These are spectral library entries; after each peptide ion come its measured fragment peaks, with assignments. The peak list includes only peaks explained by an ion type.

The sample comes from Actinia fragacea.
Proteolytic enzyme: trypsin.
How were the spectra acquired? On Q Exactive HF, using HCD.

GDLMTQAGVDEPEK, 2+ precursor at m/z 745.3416
101.0707	172	immonium Q
102.0549	141	immonium E
104.0527	170	immonium M
129.1016	380	y1-H2O
130.0858	81	y1-NH3
147.1121	217	y1
199.1067	183	internal EP-CO
201.1219	184	internal DL-CO
212.1018	65	internal TQ-H2O
217.0808	89	internal DE-CO
227.1015	141	internal EP
228.1331	108	internal AGV
229.1171	344	internal DL
230.1123	127	internal TQ
233.0945	121	internal MT
245.0755	76	internal DE
257.1228	79	internal QAG
258.1425	190	a3
268.1276	83	b3-H2O
272.1234	66	internal GVD
286.1380	939	b3
355.1960	99	y3-H2O
373.2056	876	y3
387.1852	123	y7 2+
484.2365	235	y4-H2O
500.2137	72	b5-H2O
502.2470	263	y4
518.2244	71	b5
593.7672	95	y11-H2O 2+
617.2740	344	y5
699.3052	89	b7-H2O
716.3410	103	y6
773.3629	817	y7
844.4001	874	y8
954.4413	95	y9-H2O
955.4294	334	y9-NH3
972.4578	275	y9
1073.5052	999	y10
1204.5405	249	y11
Estimated probability: 99%

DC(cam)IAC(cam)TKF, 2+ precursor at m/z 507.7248
120.0811	340	immonium F
133.0432	222	immonium C(cam)
166.0866	48	y1
248.0701	317	a2
276.0650	953	b2
276.1709	47	y2-H2O
277.1553	63	y2-NH3
294.1812	315	y2
315.1117	164	internal AC(cam)T-H2O
333.1229	87	internal AC(cam)T
361.1871	51	y6-H2O 2+
389.1491	56	b3
555.2598	428	y4
608.2833	138	y5-H2O
626.2960	999	y5
739.3793	638	y6
Estimated probability: 95%

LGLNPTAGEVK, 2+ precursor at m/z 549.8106
129.1018	75	y1-H2O
130.0861	38	y1-NH3
143.1174	117	a2
147.1122	125	y1
155.0807	29	internal TA-H2O
171.1121	262	b2
173.0910	19	internal TA
187.0704	28	internal GE
199.1069	42	internal PT
200.1385	71	internal LN-CO
201.1225	30	internal EV-CO
211.1067	35	internal EV-H2O
212.1018	18	internal NP
228.1335	160	internal LN
229.1173	20	internal EV
246.1802	125	y2
252.1324	20	internal PTA-H2O
258.1074	21	internal AGE
266.1852	19	b3-H2O
270.1432	16	internal PTA
284.1959	129	b3
285.1542	130	internal GLN
286.1381	19	internal GEV
351.1932	186	y7 2+
357.1736	18	internal AGEV
359.1536	17	internal TAGE
370.2418	28	a4
375.2211	17	y3
398.2379	90	b4
399.7028	17	y8-NH3 2+
408.2138	33	y8 2+
432.2436	112	y4
456.2068	112	internal PTAGE
503.2794	141	y5
555.2737	88	internal PTAGEV
579.3094	26	b6-NH3
586.3145	26	y6-H2O
604.3264	124	y6
683.3701	52	y7-H2O
701.3791	999	y7
797.4075	22	y8-H2O
798.3965	28	y8-NH3
815.4211	299	y8
928.5058	41	y9
985.5257	184	y10
Estimated probability: 99%

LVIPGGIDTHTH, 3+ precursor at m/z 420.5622
110.0711	786	immonium H
156.0761	440	y1
185.1640	999	a2
212.1020	165	internal PGG
213.1587	690	b2
239.1128	166	y2-H2O
257.1233	175	y2
312.1491	119	y9 3+
325.1854	87	internal IPGG
390.6834	62	y7 2+
394.1801	54	y3
440.2125	151	internal PGGID
455.1856	71	internal DTHT
458.7150	129	y9-H2O 2+
467.7198	551	y9 2+
477.2171	51	y4-H2O
495.2284	167	y4
610.2558	179	y5
780.3605	110	y7
819.3693	140	y8-H2O
837.3798	380	y8
934.4280	73	y9
Estimated probability: 99%